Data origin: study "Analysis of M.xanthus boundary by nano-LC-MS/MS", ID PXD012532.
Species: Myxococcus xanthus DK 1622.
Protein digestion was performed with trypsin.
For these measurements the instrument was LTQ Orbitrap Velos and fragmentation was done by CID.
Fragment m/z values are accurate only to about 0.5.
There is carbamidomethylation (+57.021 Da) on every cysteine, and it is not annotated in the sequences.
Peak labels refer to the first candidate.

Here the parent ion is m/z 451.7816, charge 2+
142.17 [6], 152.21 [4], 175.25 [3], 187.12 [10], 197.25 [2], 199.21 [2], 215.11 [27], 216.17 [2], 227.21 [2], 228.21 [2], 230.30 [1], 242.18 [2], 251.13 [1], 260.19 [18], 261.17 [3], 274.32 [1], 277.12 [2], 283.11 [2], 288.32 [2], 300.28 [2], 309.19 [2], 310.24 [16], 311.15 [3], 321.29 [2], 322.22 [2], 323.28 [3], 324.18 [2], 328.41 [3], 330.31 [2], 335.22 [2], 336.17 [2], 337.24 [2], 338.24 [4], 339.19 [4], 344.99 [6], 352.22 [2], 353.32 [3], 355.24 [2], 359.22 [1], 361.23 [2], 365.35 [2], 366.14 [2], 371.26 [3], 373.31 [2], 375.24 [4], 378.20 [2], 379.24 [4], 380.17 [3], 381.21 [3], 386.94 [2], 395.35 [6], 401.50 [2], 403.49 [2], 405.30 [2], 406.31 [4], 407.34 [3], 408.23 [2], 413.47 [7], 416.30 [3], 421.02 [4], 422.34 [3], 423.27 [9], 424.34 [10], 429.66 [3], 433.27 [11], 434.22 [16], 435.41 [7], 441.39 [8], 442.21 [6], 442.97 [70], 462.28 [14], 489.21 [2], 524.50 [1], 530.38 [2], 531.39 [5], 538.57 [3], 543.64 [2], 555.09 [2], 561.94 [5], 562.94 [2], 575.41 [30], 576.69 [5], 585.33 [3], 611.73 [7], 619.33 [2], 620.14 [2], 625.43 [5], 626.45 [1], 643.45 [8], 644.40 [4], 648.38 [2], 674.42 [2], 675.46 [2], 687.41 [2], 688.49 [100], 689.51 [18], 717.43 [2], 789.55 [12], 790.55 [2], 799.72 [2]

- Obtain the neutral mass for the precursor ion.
  Applying (m/z − 1.00728) × 2 yields 901.549 Da.

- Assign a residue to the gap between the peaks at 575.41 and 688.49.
  That is a gap of 113.08, so it matches leucine or isoleucine (L/I) (residue mass 113.08).

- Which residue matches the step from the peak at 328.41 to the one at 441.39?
  A residue mass of 113.08, that of leucine or isoleucine (L/I), matches the observed gap of 112.98.

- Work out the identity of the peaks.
  260.19 y2 +LK
375.24 y3 +D
462.28 y4 +S
575.41 y5 +L
688.49 y6 +L
789.55 y7 +T
215.11 b2 +LT
328.41 b3 +L
441.39 b4 +L
643.45 b6 +SD
197.25 b2-18
310.24 b3-18
423.27 b4-18
625.43 b6-18
187.12 a2
442.97 precursor-18^2
626.45 b6-18 isotope
644.40 b6 isotope
689.51 y6 isotope
790.55 y7 isotope

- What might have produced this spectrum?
  LTLLSDLK (confidence 99%)